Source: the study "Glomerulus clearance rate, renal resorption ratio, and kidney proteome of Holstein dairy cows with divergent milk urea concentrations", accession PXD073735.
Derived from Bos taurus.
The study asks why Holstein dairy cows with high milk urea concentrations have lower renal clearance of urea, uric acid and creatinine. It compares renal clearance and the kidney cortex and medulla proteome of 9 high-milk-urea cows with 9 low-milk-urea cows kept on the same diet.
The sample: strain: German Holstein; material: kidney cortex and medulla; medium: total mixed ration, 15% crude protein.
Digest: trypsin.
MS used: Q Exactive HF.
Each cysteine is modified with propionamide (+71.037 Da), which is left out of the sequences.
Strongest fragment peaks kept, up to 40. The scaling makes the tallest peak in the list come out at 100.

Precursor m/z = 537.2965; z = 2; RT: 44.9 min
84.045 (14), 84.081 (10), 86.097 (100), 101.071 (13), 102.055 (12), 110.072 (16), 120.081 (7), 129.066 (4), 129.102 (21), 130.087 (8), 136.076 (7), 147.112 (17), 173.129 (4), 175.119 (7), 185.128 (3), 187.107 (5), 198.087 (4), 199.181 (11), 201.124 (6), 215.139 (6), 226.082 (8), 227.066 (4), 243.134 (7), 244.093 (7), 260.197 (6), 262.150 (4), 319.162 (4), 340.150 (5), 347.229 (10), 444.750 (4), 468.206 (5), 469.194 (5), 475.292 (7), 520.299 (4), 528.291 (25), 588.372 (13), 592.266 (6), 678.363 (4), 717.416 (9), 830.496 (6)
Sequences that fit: {"QDLEIQSLK": 0.99}
Chemical formula: C46H80N12O17
Explained intensity: 78%
Bond coverage: 7 of 8
Source protein: Golgin B1 (GOLGB1, A0AAA9SMB5)
Location: 1359-1367
Order not shown by the fragments: Q1-D2
Ions assigned: {"84.05": "immonium E-H2O", "84.08": "immonium K-NH3", "86.10": "immonium L/I", "101.07": "a1", "102.06": "immonium E", "129.10": "y1-H2O", "130.09": "y1-NH3", "147.11": "y1", "173.13": "SL-CO internal", "201.12": "SL internal", "215.14": "LE-CO internal", "226.08": "b2-H2O", "227.07": "b2-NH3", "243.13": "LE internal", "244.09": "b2", "260.20": "y2", "340.15": "b3-NH3", "347.23": "y3", "468.21": "b4-H2O", "469.19": "b4-NH3", "475.29": "y4", "528.29": "parent-H2O 2+", "588.37": "y5", "717.42": "y6", "830.50": "y7"}